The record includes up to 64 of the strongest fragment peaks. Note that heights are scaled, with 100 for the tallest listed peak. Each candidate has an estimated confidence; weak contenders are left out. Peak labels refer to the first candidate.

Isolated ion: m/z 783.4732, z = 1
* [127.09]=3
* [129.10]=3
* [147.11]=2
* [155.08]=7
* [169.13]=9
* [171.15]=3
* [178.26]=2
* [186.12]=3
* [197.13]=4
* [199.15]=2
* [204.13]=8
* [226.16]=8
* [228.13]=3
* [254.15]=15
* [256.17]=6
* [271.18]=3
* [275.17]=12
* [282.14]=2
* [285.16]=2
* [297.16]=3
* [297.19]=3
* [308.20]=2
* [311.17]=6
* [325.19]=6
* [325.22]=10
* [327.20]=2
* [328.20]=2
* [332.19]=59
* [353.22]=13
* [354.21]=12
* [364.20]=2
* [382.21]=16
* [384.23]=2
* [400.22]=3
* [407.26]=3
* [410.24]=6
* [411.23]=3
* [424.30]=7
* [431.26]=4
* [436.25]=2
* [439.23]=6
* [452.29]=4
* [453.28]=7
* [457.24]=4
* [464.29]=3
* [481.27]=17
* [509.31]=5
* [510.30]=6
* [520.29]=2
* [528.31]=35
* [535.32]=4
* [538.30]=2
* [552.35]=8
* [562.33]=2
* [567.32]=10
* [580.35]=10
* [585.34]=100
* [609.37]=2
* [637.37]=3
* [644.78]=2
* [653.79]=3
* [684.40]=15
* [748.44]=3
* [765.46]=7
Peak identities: y1 (147.11), y2 (204.13), y3 (275.17), y4 (332.19), y5 (431.26), y6 (528.31), y7 (585.34), y8 (684.40), b2 (199.15), b3 (256.17), b4 (353.22), b5 (452.29), b6 (509.31), b7 (580.35), b8 (637.37), y1-H2O (129.10), y2-H2O (186.12), b7-H2O (562.33), a2 (171.15), a4 (325.22), a7 (552.35), a8 (609.37), p-H2O (765.46), int(GP-CO) (127.09), int(GP) (155.08), int(PV-CO) (169.13), int(PV) (197.13), int(VGA) (228.13), int(VGP) (254.15), int(VGAG) (285.16), int(GPVG) (311.17), int(PVGA) (325.19), int(PVGAG) (382.21)
Suggested sequence: VVGPVGAGK, very strong
Theoretical neutral mass: 782.4650 Da
Precursor error: +1.1 ppm
Share of listed intensity explained: 74%
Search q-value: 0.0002
Precursor neutral mass: 782.466 Da
Order not fixed by the main ion series: none

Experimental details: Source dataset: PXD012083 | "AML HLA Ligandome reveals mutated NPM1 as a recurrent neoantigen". The sample is from Homo sapiens. Undigested sample; no protease applied. Fragmentation method: HCD.